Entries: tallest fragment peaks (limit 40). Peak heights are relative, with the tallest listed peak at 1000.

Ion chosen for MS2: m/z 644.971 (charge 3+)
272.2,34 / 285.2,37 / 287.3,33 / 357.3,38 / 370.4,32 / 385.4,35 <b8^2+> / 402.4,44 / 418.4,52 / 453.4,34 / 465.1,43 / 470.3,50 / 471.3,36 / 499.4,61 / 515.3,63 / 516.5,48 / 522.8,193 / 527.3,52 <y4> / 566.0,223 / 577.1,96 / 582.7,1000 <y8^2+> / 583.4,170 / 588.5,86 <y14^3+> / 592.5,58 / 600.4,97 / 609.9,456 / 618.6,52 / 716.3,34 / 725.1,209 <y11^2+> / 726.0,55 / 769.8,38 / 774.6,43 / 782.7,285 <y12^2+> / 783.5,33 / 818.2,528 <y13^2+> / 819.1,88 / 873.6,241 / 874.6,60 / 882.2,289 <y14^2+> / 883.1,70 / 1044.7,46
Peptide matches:
1) AVQADGQVKE[+57.0215]C[+57.0215]YQSHR (speculative)
2) AVQADGQVK[+57.0215]EC[+57.0215]YQSHR (speculative)
The site of the modification is ambiguous.
Measured neutral mass: 1931.891 Da

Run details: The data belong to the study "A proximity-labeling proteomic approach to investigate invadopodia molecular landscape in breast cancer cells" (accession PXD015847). Species sampled: Homo sapiens. Recorded for this sample: strain: MDA-MB-231; material: cells; extract: avidin pulldown of biotinylated proteins. Peptides were generated by digestion with trypsin. Mass spectrometer used: LTQ Orbitrap Velos. Fragment tolerance: 0.5 m/z.